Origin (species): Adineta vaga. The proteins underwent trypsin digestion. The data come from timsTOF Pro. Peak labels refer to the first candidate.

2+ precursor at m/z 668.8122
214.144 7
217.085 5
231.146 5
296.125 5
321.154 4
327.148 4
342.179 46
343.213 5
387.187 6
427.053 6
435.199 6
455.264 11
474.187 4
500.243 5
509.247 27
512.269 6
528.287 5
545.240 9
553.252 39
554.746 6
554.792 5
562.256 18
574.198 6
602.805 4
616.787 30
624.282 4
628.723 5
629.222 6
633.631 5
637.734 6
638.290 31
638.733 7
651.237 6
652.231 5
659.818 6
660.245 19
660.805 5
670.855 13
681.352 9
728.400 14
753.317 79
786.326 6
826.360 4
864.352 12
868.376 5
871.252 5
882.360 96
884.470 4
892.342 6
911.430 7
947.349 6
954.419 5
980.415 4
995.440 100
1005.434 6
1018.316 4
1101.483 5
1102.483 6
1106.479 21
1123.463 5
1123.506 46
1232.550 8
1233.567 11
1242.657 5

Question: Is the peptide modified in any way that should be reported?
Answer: No, there is none to report.

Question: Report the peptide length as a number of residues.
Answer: 11 residues long.

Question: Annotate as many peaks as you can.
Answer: y2-NH3 = 321.15; b3 = 342.18; y3-NH3 = 435.20; b4 = 455.26; y4 = 509.25; y9-H2O^2 = 553.25; y9^2 = 562.26; y5 = 638.29; y6 = 753.32; y7-H2O = 864.35; b8-NH3 = 868.38; y7 = 882.36; y8 = 995.44; y9-NH3 = 1106.48; y9 = 1123.51

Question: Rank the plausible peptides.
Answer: NVQIEDEGNYR [99%]

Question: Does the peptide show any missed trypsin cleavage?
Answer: Count: 0.

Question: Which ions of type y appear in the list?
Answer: y4, y5, y6, y7, y8 and y9.

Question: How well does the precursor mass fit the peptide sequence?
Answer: The calculated m/z comes out at 668.8100, for an error of +3.2 ppm.

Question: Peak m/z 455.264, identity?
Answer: What appears at m/z 455.264 is b4, namely the first 4 residues (NVQI), charge 1+.